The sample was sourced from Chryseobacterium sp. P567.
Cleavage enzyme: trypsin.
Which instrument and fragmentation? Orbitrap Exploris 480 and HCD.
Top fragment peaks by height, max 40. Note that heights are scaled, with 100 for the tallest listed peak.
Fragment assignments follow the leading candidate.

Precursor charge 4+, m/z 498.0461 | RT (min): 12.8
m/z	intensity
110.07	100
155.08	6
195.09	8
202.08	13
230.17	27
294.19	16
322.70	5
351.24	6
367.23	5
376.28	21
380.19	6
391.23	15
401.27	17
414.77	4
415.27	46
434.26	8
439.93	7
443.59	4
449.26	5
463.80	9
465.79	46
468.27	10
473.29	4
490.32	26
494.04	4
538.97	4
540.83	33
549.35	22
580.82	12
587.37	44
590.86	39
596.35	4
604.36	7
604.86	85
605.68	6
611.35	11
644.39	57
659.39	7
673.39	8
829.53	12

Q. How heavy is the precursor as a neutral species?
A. The neutral mass is 1988.155 Da, from (m/z − 1.00728) × 4.

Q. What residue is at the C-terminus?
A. That is lysine (K).

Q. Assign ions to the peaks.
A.
376.28 y1
490.32 y2
587.37 y3
294.19 y3²⁺
644.39 y4
322.70 y4²⁺
391.23 y5²⁺
580.82 y9²⁺
351.24 b2²⁺
829.53 b3
415.27 b3²⁺
463.80 b4²⁺
540.83 b6²⁺
604.86 b7²⁺
673.39 b8²⁺
449.26 b8³⁺
468.27 b9³⁺
473.29 y2-NH3
596.35 b7-NH3²⁺
155.08 PG internal
195.09 HG internal
380.19 QPPG internal
110.07 imm. H
230.17 intact tag

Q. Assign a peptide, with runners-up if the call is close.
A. (+229.16)-K(+229.16)NQPPGQHGPNK(+229.16) - 99%

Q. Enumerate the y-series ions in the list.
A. y1, y2, y3, y4, y5 and y9.

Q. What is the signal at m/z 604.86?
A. The peak at m/z 604.86 is b7²⁺: the first 7 residues (KNQPPGQ), charge 2+.

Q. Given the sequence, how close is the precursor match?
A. The theoretical value, m/z 498.0454, yields a relative error of +1.4 ppm.